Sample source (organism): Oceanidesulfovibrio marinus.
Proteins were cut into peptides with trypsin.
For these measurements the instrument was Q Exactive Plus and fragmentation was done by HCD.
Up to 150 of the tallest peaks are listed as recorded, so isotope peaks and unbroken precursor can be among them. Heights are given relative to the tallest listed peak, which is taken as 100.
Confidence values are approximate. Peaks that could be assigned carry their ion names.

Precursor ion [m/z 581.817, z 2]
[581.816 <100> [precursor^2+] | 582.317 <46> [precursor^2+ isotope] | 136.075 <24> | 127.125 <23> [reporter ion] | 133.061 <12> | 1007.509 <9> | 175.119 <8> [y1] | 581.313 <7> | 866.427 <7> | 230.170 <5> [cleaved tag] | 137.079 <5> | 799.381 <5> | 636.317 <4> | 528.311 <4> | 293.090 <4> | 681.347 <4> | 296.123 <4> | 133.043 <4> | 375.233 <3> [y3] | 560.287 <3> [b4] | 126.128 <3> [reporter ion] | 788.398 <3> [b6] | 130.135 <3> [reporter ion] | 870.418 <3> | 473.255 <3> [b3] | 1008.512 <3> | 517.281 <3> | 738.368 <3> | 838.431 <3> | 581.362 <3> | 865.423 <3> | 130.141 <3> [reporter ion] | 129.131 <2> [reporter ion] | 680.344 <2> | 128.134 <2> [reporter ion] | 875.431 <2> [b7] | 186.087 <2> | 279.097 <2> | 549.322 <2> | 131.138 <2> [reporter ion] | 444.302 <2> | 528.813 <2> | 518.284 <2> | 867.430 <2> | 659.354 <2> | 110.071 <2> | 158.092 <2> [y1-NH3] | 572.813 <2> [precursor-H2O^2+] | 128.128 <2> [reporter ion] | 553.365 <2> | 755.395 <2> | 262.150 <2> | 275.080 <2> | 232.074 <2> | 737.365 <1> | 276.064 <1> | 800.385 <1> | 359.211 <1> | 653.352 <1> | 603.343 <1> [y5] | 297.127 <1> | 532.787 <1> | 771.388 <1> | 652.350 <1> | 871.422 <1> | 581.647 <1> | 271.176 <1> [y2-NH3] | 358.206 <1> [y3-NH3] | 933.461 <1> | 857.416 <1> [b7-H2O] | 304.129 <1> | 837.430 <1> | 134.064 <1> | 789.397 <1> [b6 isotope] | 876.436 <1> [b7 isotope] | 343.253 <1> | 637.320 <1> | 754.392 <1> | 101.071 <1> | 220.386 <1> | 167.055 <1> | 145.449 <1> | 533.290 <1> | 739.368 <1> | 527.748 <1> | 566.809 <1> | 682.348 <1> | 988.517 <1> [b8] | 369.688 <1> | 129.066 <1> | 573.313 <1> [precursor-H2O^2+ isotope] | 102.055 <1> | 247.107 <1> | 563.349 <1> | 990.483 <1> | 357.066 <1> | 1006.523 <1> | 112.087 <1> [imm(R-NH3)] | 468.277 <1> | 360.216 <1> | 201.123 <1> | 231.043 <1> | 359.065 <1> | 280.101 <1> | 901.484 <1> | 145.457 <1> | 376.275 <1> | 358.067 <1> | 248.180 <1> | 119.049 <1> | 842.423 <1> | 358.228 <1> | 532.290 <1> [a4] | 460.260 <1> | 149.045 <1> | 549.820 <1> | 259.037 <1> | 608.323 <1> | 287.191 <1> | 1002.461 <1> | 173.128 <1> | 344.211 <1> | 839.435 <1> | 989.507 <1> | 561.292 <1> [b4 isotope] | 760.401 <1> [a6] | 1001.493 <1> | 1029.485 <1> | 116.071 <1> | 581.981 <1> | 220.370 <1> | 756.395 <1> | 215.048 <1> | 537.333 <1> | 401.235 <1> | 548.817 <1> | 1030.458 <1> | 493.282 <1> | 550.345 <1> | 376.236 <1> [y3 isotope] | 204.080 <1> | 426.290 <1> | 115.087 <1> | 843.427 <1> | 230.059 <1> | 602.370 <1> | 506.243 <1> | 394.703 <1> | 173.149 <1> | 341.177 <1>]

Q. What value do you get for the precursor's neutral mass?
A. 1161.619 Da, the result of (m/z minus 1.00728) times 2.

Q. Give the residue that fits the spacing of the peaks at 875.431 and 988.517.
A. Measured gap 113.086 versus residue mass 113.084: a match to leucine or isoleucine (L/I).

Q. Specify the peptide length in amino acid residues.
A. It contains 9 residues.

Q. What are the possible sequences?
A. [TMT6plex]-ADGSIDSIR [95%]

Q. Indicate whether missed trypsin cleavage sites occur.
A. No missed cleavages.

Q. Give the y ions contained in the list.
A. y1, y3 and y5.

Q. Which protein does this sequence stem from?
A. Solute-binding protein family 3/N-terminal domain-containing protein (E8L03_10025, A0ABX6NF66), residues 215 to 223; the same sequence is also encoded elsewhere (other genes: 1).

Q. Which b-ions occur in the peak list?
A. b3, b4, b6, b7 and b8.